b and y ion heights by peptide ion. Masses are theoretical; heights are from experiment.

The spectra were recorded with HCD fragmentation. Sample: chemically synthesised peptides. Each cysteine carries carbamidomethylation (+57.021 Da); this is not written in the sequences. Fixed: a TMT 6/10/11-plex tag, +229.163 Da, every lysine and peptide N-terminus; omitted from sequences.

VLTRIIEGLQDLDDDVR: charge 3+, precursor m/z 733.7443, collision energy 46
175.119/560 y1
274.187/1000 y2
329.239/180 b1
350.239/80 b4²⁺
389.214/90 y3
442.323/150 b2
463.323/20 b6²⁺
504.241/60 y4
527.845/40 b7²⁺
543.370/100 b3
556.355/70 b8²⁺
612.898/20 b9²⁺
619.268/20 y5
676.927/10 b10²⁺
699.471/20 b4
732.352/60 y6
734.440/50 b11²⁺
847.379/30 y7
1054.682/20 b7
1111.704/20 b8
1145.543/20 y10

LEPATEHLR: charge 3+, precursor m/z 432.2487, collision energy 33
175.119/130 y1
213.135/140 y3²⁺
277.656/20 y4²⁺
288.203/130 y2
328.180/70 y5²⁺
343.254/190 b1
412.225/40 y7²⁺
425.262/310 y3
472.297/1000 b2
554.305/190 y4
569.350/40 b3
640.387/150 b4
655.352/270 y5
726.389/70 y6
741.434/30 b5
823.442/20 y7
870.477/20 b6

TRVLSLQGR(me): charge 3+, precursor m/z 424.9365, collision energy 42
189.135/690 y1
244.163/640 b2²⁺
246.156/390 y2
293.697/70 b3²⁺
331.218/260 b1
350.239/90 b4²⁺
374.215/710 y3
393.755/390 b5²⁺
450.297/110 b6²⁺
471.796/60 y8²⁺
487.299/490 y4
514.327/130 b7²⁺
542.837/50 b8²⁺
574.331/1000 y5
586.387/30 b3
687.415/440 y6
699.471/30 b4
786.483/280 y7
899.588/40 b6

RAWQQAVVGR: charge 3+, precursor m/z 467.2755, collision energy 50
175.119/1000 y1
193.639/590 b1²⁺
229.158/60 b2²⁺
232.140/360 y2
315.190/50 y6²⁺
322.198/120 b3²⁺
331.209/500 y3
386.227/330 b4²⁺
386.271/120 b1
430.277/230 y4
450.256/360 b5²⁺
457.308/110 b2
485.775/40 b6²⁺
501.314/240 y5
613.354/60 b9²⁺
629.373/80 y6
643.388/210 b3
757.432/50 y7
771.446/150 b4
899.505/60 b5
970.542/20 b6
1014.548/20 y9

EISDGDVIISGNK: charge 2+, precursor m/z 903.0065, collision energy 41
359.213/840 b1
376.276/270 y1
472.297/270 b2
490.319/110 y2
537.821/50 y8²⁺
547.340/250 y3
559.329/110 b3
634.372/480 y4
674.356/480 b4
731.377/60 b5
747.456/290 y5
846.404/1000 b6
860.540/140 y6
945.473/390 b7
959.609/110 y7
1058.557/260 b8
1074.636/20 y8
1131.657/100 y9
1171.641/70 b9
1246.684/30 y10
1258.673/20 b10
1315.694/10 b11
1333.716/70 y11
1446.800/30 y12

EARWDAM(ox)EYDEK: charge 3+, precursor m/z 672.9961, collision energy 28
293.679/90 b3²⁺
359.213/80 b1
376.276/240 y1
386.719/30 b4²⁺
392.208/30 y4²⁺
444.232/1000 b5²⁺
479.751/60 b6²⁺
505.318/520 y2
553.269/60 b7²⁺
617.790/160 b8²⁺
620.345/260 y3
699.321/50 b9²⁺
756.835/500 b10²⁺
783.409/230 y4
821.356/80 b11²⁺
829.888/60 y11²⁺
887.457/40 b5
912.451/110 y5
1130.524/110 y7

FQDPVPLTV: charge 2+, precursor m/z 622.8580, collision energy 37
118.086/30 y1
219.134/370 y2
332.218/30 y3
377.239/130 b1
429.271/190 y4
505.297/170 b2
620.324/1000 b3
717.377/370 b4
816.445/800 b5
913.498/20 b6
1026.582/40 b7

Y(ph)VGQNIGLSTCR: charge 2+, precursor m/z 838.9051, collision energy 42
175.119/650 y1
335.150/230 y2
436.197/240 y3
473.200/1000 b1
523.229/180 y4
572.268/300 b2
629.290/180 b3
636.313/100 y5
693.335/360 y6
757.348/270 b4
806.419/140 y7
871.391/510 b5
920.462/110 y8
984.475/90 b6
1041.497/140 b7
1105.542/230 y10
1204.610/210 y11
1502.691/70 b11

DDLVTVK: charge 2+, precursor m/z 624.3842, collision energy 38
345.197/320 b1
376.276/620 y1
460.224/1000 b2
475.344/230 y2
573.308/410 b3
576.392/480 y3
672.377/340 b4
675.460/200 y4
773.424/150 b5
788.544/230 y5
872.493/90 b6
903.571/80 y6